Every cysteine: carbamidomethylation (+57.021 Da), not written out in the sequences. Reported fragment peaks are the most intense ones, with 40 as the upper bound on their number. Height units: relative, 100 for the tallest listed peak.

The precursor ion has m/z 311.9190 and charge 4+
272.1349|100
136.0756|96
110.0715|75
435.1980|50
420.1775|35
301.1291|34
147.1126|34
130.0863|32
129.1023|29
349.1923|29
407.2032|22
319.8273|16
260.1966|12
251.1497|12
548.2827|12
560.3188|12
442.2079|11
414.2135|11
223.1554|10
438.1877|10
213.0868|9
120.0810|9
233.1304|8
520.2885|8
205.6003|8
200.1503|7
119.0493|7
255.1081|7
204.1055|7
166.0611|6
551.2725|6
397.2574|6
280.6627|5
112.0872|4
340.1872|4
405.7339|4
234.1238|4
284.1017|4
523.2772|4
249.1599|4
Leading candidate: RDYLHYHIK
Probability correct: 99%
Next best: n/a
Calculated monoisotopic mass: 1243.6462 Da
Precursor error: +0.6 ppm
Share of listed intensity explained: 82%
Bonds covered: 7 of 8
Protein match: Actin-related protein 2/3 complex subunit 2 (ARPC2, O15144)
Protein positions: 248-256
Protein's organism: Homo sapiens
Measured neutral mass: 1243.647 Da
Order not fixed by the main ion series: R1-D2
Fragment assignments:
  147.1126 y1 +K
  260.1966 y2 +I
  397.2574 y3 +H
  560.3188 y4 +Y
  280.6627 y4²⁺
  349.1923 y5²⁺ +H
  233.1304 y5³⁺
  405.7339 y6²⁺ +L
  272.1349 b2 +RD
  435.1980 b3 +Y
  548.2827 b4 +L
  129.1023 y1-H2O
  130.0863 y1-NH3
  255.1081 b2-NH3
  407.2032 a3
  520.2885 a4
  223.1554 int(LH-CO)
  251.1497 int(LH)
  301.1291 int(HY)
  414.2135 int(YLH)
  438.1877 int(HYH)
  551.2725 int(LHYH)
  110.0715 imm H
  112.0872 imm R-NH3
  136.0756 imm Y

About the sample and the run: Taxonomy: Homo sapiens. How were the ions fragmented? By HCD.